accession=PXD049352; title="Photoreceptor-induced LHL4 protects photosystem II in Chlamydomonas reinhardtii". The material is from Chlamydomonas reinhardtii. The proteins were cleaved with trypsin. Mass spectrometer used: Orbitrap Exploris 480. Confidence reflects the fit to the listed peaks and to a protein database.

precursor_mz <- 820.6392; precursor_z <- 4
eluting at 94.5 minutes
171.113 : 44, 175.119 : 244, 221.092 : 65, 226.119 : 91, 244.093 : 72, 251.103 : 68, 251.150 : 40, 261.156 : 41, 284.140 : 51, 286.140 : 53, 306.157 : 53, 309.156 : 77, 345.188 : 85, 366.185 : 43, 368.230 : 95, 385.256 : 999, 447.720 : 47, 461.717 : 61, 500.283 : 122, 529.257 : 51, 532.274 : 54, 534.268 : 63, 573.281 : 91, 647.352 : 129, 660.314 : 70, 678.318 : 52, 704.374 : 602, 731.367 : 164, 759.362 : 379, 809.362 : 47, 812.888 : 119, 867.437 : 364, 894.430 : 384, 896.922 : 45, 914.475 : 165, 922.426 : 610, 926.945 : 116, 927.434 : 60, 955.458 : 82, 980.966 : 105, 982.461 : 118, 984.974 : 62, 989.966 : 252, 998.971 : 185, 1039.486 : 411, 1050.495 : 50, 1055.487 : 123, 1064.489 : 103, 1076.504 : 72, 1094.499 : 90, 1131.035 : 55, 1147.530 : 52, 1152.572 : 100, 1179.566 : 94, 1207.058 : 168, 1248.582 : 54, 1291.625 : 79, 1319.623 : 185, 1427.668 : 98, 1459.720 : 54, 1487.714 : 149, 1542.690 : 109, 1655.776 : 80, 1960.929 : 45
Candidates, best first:
- STRPMWYPGATAPAHLDGSMLGDYGFDPLR | firm
Mods: none | Elemental formula: C147H215N39O43S2 | Theoretical neutral mass: 3278.5277 Da | Explained intensity: 89% | Cleavages seen: 24 of 29 | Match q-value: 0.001 | From protein: Chlorophyll a-b binding protein, chloroplastic (CHLRE_12g508750v5, A8IKC8) | Precursor neutral mass: 3278.528 Da | Peptide ends: one end was not made by the enzyme | Order not fixed by the main ion series: S1-R3, P4-M5, P13-A14, P28-L29
Annotated peaks:
171.113 : 44 <int. LG>, 175.119 : 244 <y1>, 221.092 : 65 <int. YG>, 226.119 : 91 <int. PGA>, 244.093 : 72 <unknown>, 251.103 : 68 <unknown>, 251.150 : 40 <int. HL>, 261.156 : 41 <unknown>, 284.140 : 51 <unknown>, 286.140 : 53 <int. LDG>, 306.157 : 53 <int. PAH>, 309.156 : 77 <unknown>, 345.188 : 85 <b3>, 366.185 : 43 <unknown>, 368.230 : 95 <y3-NH3>, 385.256 : 999 <y3>, 447.720 : 47 <unknown>, 461.717 : 61 <b7 2+>, 500.283 : 122 <y4>, 529.257 : 51 <unknown>, 532.274 : 54 <unknown>, 534.268 : 63 <int. PAHLD>, 573.281 : 91 <b5>, 647.352 : 129 <y5>, 660.314 : 70 <b12 2+>, 678.318 : 52 <unknown>, 704.374 : 602 <y6>, 731.367 : 164 <a6>, 759.362 : 379 <b6>, 809.362 : 47 <unknown>, 812.888 : 119 <b15 2+>, 867.437 : 364 <y7>, 894.430 : 384 <a7>, 896.922 : 45 <y16 2+>, 914.475 : 165 <unknown>, 922.426 : 610 <b7>, 926.945 : 116 <b17 2+>, 927.434 : 60 <b26 3+>, 955.458 : 82 <b18 2+>, 980.966 : 105 <y18 2+>, 982.461 : 118 <y8>, 984.974 : 62 <unknown>, 989.966 : 252 <b19-H2O 2+>, 998.971 : 185 <b19 2+>, 1039.486 : 411 <y9>, 1050.495 : 50 <unknown>, 1055.487 : 123 <b20-H2O 2+>, 1064.489 : 103 <b20 2+>, 1076.504 : 72 <b9>, 1094.499 : 90 <unknown>, 1131.035 : 55 <y22 2+>, 1147.530 : 52 <b10>, 1152.572 : 100 <y10>, 1179.566 : 94 <y23 2+>, 1207.058 : 168 <b23 2+>, 1248.582 : 54 <b11>, 1291.625 : 79 <a12>, 1319.623 : 185 <b12>, 1427.668 : 98 <y13>, 1459.720 : 54 <a14>, 1487.714 : 149 <b14>, 1542.690 : 109 <y14>, 1655.776 : 80 <y15>, 1960.929 : 45 <y18>